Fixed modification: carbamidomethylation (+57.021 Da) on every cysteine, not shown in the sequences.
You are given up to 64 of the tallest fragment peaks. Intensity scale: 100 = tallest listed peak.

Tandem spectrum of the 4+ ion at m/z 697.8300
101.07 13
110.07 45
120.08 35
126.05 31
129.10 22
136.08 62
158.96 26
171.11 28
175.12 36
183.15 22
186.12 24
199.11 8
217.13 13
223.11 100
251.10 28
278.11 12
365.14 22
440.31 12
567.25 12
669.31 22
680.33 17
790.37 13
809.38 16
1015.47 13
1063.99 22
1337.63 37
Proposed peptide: SYNVTPPPIEESHPFFHEIYNDR
Probability: 0.90
Modified residues: none
Chemical formula: C128H178N32O39
Intensity explained: 75%
Bond coverage: 9 of 22
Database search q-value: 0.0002
Source protein: Phosphoglycerate mutase (Bpgm, Q7TP58)
Location: 118-140
Precursor neutral mass: 2787.291 Da
Annotated peaks:
101.07 13 unknown
110.07 45 immonium H
120.08 35 immonium F
126.05 31 unknown
129.10 22 unknown
136.08 62 immonium Y
158.96 26 unknown
171.11 28 internal TP-CO
175.12 36 y1
183.15 22 unknown
186.12 24 unknown
199.11 8 internal TP
217.13 13 unknown
223.11 100 a2
251.10 28 b2
278.11 12 internal YN
365.14 22 b3
440.31 12 unknown
567.25 12 y4
669.31 22 y10++
680.33 17 y5
790.37 13 unknown
809.38 16 y6
1015.47 13 y16++
1063.99 22 y17++
1337.63 37 y10

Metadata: The sample was prepared from Rattus norvegicus. Experimental condition: method: nanoLC-MS/MS, data-dependent acquisition, label-free. Cleaved with trypsin.